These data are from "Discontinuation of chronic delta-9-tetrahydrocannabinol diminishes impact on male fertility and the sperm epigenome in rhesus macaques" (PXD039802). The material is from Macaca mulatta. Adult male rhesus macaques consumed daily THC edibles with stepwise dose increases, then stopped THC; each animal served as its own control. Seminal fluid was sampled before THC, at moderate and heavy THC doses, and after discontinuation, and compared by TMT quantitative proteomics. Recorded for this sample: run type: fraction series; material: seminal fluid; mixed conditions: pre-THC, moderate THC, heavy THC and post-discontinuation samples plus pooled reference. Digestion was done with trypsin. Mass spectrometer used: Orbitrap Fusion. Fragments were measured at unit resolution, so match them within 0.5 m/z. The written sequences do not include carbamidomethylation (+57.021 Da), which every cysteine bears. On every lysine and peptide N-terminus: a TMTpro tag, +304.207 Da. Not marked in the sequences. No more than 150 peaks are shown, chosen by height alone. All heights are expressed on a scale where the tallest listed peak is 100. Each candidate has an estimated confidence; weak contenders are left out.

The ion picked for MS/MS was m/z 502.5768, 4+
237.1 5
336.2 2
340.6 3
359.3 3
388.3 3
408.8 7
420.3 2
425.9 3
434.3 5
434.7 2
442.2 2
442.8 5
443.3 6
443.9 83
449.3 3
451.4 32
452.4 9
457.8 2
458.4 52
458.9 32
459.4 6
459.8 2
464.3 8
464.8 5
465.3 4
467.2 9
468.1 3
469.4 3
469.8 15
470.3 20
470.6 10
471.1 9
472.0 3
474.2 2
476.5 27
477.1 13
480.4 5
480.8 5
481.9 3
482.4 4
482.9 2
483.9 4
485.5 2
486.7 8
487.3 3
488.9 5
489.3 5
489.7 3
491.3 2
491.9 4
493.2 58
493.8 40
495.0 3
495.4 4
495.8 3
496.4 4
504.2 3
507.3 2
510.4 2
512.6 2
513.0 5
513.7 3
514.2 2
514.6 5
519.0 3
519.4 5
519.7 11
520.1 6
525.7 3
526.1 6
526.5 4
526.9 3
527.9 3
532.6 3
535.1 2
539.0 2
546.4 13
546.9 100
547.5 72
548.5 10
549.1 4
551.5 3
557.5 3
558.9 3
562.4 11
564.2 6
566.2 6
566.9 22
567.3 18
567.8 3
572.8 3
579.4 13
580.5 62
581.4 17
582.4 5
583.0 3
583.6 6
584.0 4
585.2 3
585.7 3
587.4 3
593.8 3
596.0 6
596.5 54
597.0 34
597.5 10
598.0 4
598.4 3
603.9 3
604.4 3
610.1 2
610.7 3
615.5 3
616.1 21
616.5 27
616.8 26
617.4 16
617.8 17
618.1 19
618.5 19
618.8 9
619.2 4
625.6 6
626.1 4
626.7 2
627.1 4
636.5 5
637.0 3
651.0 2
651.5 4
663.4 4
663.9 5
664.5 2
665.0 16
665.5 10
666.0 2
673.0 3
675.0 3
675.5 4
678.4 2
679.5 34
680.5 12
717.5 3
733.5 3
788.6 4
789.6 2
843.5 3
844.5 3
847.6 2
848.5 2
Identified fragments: 451.4 y1; 580.5 y2; 679.5 y3; 458.4 y5^2; 579.4 y7^2; 546.9 b4^2; 596.5 b5^2; 665.0 b6^2; 443.9 b6^3; 562.4 y2-H2O; 452.4 y1 M+1; 581.4 y2 M+1; 680.5 y3 M+1
Candidate: KIIEVHVEK (prob. 98%)
Modified residues: only the fixed ones
Calculated monoisotopic mass: 2006.2710 Da
Precursor error: +3.5 ppm
Matched intensity: 34%
Bond coverage: 6 of 8
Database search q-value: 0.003
Neutral mass: 2006.278 Da